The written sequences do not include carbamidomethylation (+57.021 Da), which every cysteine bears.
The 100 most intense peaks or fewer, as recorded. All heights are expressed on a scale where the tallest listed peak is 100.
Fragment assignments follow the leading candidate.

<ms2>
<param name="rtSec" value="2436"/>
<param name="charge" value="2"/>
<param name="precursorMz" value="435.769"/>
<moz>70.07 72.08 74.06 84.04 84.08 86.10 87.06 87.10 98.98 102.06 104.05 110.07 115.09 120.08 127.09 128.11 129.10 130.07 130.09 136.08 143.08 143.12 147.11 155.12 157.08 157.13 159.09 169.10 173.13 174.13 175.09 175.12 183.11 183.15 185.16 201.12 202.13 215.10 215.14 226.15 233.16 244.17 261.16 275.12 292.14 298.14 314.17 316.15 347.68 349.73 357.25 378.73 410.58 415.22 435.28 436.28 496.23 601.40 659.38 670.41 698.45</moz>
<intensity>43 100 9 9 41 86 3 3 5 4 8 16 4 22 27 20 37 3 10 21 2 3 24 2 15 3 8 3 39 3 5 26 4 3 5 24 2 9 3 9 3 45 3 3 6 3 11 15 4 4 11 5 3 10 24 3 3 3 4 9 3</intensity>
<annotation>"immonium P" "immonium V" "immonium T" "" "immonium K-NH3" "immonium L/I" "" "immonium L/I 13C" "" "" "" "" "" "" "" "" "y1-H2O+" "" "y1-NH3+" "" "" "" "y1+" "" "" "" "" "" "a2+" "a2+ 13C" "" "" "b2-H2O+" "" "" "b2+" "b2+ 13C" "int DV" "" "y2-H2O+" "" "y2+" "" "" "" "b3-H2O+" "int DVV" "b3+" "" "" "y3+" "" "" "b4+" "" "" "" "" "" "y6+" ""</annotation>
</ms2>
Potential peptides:
1) VTDVVLPK | 0.99
Modified residues: none
Monoisotopic mass: 869.5222 Da
Share of listed intensity explained: 65%
Protein's organism: Dreissena polymorpha

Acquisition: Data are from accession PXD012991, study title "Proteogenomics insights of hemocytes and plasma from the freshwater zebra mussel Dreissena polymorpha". The sample is from Dreissena polymorpha. Enzyme used for proteolysis: trypsin. The spectra were recorded on Q Exactive.